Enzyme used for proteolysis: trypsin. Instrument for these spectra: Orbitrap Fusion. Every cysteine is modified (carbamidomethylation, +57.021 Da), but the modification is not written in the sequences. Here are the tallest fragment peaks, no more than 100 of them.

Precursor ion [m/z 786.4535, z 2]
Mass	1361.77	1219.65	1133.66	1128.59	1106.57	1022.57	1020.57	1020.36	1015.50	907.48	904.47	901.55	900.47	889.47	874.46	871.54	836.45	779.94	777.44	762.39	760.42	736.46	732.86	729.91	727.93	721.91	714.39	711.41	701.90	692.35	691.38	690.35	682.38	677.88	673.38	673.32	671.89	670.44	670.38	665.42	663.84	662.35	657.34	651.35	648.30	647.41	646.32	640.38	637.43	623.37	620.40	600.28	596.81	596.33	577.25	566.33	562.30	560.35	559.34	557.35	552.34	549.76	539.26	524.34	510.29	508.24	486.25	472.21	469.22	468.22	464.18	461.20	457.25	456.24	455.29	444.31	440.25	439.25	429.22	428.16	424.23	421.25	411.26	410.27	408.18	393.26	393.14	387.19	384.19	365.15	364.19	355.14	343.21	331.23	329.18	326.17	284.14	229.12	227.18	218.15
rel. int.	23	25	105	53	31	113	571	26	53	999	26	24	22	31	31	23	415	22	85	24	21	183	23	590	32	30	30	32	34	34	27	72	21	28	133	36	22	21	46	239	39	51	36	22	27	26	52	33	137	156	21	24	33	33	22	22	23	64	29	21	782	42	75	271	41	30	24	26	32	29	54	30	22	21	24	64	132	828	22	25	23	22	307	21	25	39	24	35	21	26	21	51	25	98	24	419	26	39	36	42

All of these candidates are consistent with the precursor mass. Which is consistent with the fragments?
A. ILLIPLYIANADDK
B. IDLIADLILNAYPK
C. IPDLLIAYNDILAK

It is C, IPDLLIAYNDILAK.

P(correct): 99%
Fragment matches: y_2 = 218.15; y_3 = 331.23; y_4 = 444.31; y_5 = 559.34; y_6 = 673.38; y_7 = 836.45; y_8 = 907.48; y_9 = 1020.57; y_10 = 1133.66; y_12 = 1361.77; y_13²⁺ = 729.91; b_3 = 326.17; b_4 = 439.25; b_5 = 552.34; b_6 = 665.42; b_7 = 736.46; b_10 = 1128.59; y_8-H2O = 889.47; b_4-H2O = 421.25; b_6-H2O = 647.41; a_4 = 411.26; a_5 = 524.34; a_6 = 637.43; prec-H2O²⁺ = 777.44; int. YND = 393.14; int. DLLI = 455.29; int. NDIL = 456.24; int. AYND = 464.18; int. PDLLIA = 623.37